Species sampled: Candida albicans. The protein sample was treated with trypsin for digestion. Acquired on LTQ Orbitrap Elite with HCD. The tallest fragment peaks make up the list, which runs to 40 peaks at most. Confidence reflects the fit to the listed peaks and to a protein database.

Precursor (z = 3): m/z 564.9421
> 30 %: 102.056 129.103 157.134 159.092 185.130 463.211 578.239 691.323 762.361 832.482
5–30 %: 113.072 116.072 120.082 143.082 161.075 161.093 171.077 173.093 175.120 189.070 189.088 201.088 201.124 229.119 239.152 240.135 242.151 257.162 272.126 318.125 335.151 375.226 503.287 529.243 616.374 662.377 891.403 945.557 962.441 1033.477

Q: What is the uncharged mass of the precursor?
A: Take the m/z, subtract 1.00728, multiply what remains by 3, and you get 1691.804 Da.

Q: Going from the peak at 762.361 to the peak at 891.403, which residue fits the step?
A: The peaks are 129.042 apart, matching glutamate (E) with residue mass 129.043.

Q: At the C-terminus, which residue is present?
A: Arginine (R)

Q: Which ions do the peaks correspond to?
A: 102.056: imm E, 143.082: int(AA), 157.134: int(LA-CO), 159.092: imm W, 161.093: a2, 171.077: b2-H2O, 173.093: int(TA), 175.120: y1, 185.130: int(LA), 189.088: b2, 201.088: int(AE), 201.124: int(ID-CO), 229.119: int(ID), 272.126: int(AAE), 318.125: y2-NH3, 335.151: y2, 463.211: y3, 529.243: b5-H2O, 578.239: y4, 691.323: y5, 762.361: y6, 891.403: y7, 962.441: y8, 1033.477: y9

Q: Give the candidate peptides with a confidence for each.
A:
#1 STATWLAAEAIDQC[Carbamidomethyl]R 0.99